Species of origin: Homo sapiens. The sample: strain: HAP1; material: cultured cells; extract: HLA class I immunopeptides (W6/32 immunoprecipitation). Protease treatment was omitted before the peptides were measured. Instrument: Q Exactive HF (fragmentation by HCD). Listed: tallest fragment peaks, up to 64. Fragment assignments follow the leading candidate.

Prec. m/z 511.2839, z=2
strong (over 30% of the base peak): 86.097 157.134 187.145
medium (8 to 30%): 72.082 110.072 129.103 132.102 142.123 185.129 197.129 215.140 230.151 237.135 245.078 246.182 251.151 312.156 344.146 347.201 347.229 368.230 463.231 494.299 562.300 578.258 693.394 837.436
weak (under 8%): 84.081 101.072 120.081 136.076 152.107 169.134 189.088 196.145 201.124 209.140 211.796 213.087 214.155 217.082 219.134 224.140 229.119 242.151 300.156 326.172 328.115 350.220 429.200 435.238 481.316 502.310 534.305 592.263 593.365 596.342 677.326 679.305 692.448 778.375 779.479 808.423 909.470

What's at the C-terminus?
Valine (V).

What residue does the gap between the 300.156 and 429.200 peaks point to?
Measured gap 129.044 versus residue mass 129.043: a match to glutamate (E).

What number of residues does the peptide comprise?
Length: 9 residues.

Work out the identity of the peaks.
86.097 Imm-L/I; 157.134 a2; 185.129 b2; 837.436 y7; 72.082 Imm-V; 246.182 y2; 344.146 DEV internal; 494.299 y4; 347.229 y3; 120.081 Imm-F; 300.156 b3; 593.365 y5; 429.200 b4; 84.081 Imm-K-NH3

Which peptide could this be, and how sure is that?
ALDEVFTKV (99%)